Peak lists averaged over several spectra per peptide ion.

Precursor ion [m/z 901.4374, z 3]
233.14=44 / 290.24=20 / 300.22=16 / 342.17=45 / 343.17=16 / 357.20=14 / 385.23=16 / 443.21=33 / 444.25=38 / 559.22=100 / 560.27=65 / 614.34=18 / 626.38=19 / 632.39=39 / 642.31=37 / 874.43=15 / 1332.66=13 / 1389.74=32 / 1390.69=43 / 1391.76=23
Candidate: E(-18.01)N(+0.98)N(+0.98)FALPAVNC(+57.02)VGTDSINAVLETAAK
Confidence: 30%
Alternatives: E(-18.01)N(+0.98)NFALPAVN(+0.98)C(+57.02)VGTDSINAVLETAAK, probability 10%; E(-18.01)NN(+0.98)FALPAVN(+0.98)C(+57.02)VGTDSINAVLETAAK, probability 10%; E(-18.01)N(+0.98)NFALPAVNC(+57.02)VGTDSIN(+0.98)AVLETAAK, probability 5%
Localization is not certain.
Peak assignments, taking the likeliest candidate: 342.17 b3, 632.39 y6, 1389.74 y14, 614.34 y6-H2O, 357.20 y7-H2O(2+), 1332.66 y13

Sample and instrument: Biological source: Escherichia coli. The method of fragmentation was HCD. Fragments were measured at unit resolution, so match them within 0.5 m/z.